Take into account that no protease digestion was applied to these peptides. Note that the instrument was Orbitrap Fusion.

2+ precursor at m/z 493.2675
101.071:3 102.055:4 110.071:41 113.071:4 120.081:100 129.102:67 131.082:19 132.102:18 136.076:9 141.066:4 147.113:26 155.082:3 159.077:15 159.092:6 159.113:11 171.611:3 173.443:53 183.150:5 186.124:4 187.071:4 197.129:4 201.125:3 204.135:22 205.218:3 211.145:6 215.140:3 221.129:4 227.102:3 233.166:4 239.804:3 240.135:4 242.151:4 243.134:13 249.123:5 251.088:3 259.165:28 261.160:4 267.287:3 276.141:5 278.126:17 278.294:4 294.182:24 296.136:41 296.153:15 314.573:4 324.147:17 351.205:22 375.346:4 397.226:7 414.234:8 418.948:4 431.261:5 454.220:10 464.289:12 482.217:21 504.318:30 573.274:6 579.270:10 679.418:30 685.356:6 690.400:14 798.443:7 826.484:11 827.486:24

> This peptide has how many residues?
A total of 8 residues.

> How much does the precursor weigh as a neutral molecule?
984.520 Da, where the mass equals 2 times (m/z − 1.00728).

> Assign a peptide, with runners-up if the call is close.
SAHWPIFK, 0.99

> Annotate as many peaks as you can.
147.113 is y1+; 294.182 is y2+; 504.318 is y4+; 690.400 is y5+; 414.234 is y6++; 159.077 is b2+; 296.136 is b3+; 482.217 is b4+; 579.270 is b5+; 129.102 is y1-H2O+; 141.066 is b2-H2O+; 278.126 is b3-H2O+; 131.082 is a2+; 454.220 is a4+; 183.150 is internal PI-CO; 211.145 is internal PI; 233.166 is internal IF-CO; 261.160 is internal IF; 296.153 is internal HW-CO; 324.147 is internal HW; 397.226 is internal WPI; 110.071 is imm. H; 120.081 is imm. F; 159.092 is imm. W
Likely interfering peptide: GTFSKLFGK, 2+, precursor 492.78. Ions: 204.135 is y2+; 351.205 is y3+; 464.289 is y4+; 679.418 is y6+; 826.484 is y7+